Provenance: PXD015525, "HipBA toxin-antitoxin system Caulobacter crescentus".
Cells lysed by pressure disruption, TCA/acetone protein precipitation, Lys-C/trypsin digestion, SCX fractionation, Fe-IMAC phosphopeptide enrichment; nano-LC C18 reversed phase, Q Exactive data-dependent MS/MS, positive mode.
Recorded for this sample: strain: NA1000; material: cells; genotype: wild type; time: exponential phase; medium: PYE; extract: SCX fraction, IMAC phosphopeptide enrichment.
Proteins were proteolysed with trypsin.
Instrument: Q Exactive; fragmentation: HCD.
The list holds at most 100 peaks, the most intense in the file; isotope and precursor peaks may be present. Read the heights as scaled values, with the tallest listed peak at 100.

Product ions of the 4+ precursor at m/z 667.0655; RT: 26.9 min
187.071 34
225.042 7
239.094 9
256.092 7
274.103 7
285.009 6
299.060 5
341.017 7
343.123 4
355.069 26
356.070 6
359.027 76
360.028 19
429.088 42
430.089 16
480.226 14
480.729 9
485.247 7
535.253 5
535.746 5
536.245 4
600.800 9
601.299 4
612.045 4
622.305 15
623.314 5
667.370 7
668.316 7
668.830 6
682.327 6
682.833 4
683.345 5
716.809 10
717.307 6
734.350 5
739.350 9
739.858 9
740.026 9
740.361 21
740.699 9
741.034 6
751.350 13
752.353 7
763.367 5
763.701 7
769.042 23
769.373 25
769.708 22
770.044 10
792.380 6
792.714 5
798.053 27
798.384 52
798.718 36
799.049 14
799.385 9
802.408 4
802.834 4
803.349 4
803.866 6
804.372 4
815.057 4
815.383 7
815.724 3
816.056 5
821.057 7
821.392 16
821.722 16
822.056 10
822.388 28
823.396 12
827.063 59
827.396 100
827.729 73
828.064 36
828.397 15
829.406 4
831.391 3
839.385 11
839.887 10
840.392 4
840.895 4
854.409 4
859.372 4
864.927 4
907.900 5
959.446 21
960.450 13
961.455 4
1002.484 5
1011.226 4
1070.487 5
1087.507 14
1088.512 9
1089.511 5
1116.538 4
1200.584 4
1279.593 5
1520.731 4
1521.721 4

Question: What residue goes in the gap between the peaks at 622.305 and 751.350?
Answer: Observed difference: 129.045. Matching residue: glutamate (E). Residue mass: 129.043.

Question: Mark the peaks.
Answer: y3 at 485.25; y4 at 622.31; y5 at 751.35; y6 at 822.39; y7 at 959.45; y7 2+ at 480.23; y8 at 1087.51; y9 at 1200.58; y9 2+ at 600.80; y10 2+ at 682.33; y11 2+ at 739.35; y12 2+ at 803.87; y13 2+ at 839.39; y18 3+ at 740.03; y19 3+ at 769.04; y20 3+ at 798.05; y21 3+ at 827.06; b2 at 187.07; b3 at 274.10; y8-NH3 at 1070.49; y8-H2O 2+ at 535.25; y8-NH3 2+ at 535.75; b3-H2O at 256.09; b4-H2O at 343.12; y7 2+ M+1 at 480.73; y8-NH3 2+ M+1 at 536.25; y9 2+ M+1 at 601.30; y10 2+ M+1 at 682.83; y11 2+ M+1 at 739.86; y18 3+ M+1 at 740.36; y18 3+ M+2 at 740.70; y18 3+ M+3 at 741.03; y5 M+1 at 752.35; y19 3+ M+1 at 769.37; y19 3+ M+2 at 769.71; y19 3+ M+3 at 770.04; y20 3+ M+1 at 798.38; y20 3+ M+2 at 798.72; y20 3+ M+3 at 799.05; y12 2+ M+1 at 804.37; y6 M+1 at 823.40; y21 3+ M+1 at 827.40; y21 3+ M+2 at 827.73; y21 3+ M+3 at 828.06; y13 2+ M+1 at 839.89; y13 2+ M+2 at 840.39; y13 2+ M+3 at 840.90; y7 M+1 at 960.45; y7 M+2 at 961.46; y8 M+1 at 1088.51; y8 M+2 at 1089.51

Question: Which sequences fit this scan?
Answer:
- DASSSGDRVLAENYLQHAEHYFR, firm